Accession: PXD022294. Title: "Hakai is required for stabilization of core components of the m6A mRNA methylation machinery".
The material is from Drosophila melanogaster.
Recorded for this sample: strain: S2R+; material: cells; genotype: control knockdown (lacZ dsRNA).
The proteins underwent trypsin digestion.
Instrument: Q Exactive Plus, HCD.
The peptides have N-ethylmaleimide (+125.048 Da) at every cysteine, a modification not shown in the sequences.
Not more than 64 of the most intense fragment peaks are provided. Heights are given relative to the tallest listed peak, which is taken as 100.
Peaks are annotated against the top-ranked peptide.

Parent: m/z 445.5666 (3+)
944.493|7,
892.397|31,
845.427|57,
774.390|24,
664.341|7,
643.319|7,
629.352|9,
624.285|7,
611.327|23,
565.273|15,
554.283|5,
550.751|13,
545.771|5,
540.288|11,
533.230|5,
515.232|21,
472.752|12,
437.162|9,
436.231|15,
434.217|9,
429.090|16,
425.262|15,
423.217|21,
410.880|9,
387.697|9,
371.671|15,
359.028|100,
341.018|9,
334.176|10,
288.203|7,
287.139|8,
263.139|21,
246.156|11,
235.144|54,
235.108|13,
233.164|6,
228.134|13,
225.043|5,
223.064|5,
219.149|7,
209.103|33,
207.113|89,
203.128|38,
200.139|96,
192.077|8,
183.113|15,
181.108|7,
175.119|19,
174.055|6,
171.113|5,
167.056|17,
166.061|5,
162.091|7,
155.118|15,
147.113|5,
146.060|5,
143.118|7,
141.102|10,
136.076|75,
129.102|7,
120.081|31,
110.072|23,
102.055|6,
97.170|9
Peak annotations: y1 at 175.119, y2 at 288.203, y3 at 425.262, y4 at 540.288, y5 at 611.327, y6 at 774.390, y6^2 at 387.697, y7 at 845.427, y7^2 at 423.217, y8 at 944.493, y8^2 at 472.752, y9^2 at 554.283, b2 at 228.134, y9-NH3^2 at 545.771, a2 at 200.139, internal YVA at 334.176, imm(H) at 110.072, imm(Y) at 136.076
Best match: NIYVAYADHLR
Confidence in the match: confident
Modifications: none
Monoisotopic mass: 1333.6779 Da
Precursor error: +0.1 ppm
Cleavages seen: 9 of 10